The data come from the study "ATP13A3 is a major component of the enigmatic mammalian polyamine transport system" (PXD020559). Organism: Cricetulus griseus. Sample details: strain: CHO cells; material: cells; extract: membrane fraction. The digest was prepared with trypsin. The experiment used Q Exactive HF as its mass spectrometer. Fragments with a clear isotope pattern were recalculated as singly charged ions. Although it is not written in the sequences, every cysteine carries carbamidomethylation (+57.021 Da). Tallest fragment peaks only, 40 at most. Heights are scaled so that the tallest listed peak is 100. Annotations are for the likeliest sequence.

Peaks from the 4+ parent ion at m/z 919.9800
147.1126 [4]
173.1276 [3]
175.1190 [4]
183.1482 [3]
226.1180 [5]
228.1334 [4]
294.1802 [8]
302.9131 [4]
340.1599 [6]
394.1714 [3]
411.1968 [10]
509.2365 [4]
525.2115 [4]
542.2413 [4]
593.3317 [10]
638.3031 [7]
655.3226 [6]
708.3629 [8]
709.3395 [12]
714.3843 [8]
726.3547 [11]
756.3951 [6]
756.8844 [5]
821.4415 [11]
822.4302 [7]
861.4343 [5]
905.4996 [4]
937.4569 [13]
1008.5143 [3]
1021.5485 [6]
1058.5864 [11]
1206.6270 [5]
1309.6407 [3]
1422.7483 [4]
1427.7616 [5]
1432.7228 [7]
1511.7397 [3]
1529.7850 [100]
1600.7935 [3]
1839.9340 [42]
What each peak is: y1 +K at 147.11; y2 +F at 294.18; y5 +GLE at 593.33; y6 +D at 708.36; y7 +L at 821.44; y9 +TV at 1021.55; y11 +GQ at 1206.63; y13 +PE at 1432.72; y14 +P at 1529.79; y15 +A at 1600.79; b8 at 861.43; b9 +F at 1008.51; b13 at 1422.75; y14-H2O++ at 756.40; y14-NH3++ at 756.88; PGA internal at 226.12; PGAN internal at 340.16; PGANA internal at 411.20; PPEGQ internal at 509.24; PGANAM internal at 542.24
Rank 1: VNKDFGSIFSTLLPGANAMLAPPEGQTVLDGLEFK
Probability: 0.90
Residues whose order the peaks leave open: V1-I8, S10-L13, P14-L20, P23-E24, G25-Q26, T27-V28, G31-E33